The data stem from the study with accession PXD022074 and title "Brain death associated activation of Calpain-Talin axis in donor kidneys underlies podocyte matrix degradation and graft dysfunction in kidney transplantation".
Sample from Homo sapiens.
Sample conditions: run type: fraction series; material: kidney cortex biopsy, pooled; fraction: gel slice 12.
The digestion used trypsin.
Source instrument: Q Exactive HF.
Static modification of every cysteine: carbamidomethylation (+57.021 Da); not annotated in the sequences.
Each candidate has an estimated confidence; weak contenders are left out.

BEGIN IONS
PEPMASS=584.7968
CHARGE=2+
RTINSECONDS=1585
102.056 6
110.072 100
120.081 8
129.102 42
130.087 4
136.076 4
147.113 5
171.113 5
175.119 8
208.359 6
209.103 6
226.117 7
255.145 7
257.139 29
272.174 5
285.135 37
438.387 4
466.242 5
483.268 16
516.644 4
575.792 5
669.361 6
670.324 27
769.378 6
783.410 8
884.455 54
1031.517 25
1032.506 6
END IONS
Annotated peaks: 175.12 y1 +R, 272.17 y2 +P, 483.27 y4 +PN, 669.36 y6 +SV, 783.41 y7 +N, 884.46 y8 +T, 1031.52 y9 +F, 285.14 b2 +HF, 255.15 y2-NH3, 466.24 y4-NH3, 257.14 a2, 575.79 parent-H2O^2+, 110.07 immonium H, 120.08 immonium F
Putative IDs:
#1 HFTNSVPNPR (confidence 0.99)
Modifications: none; Theoretical neutral mass: 1167.5785 Da; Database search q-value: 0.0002; Protein: Charged multivesicular body protein 7 (CHMP7, Q8WUX9)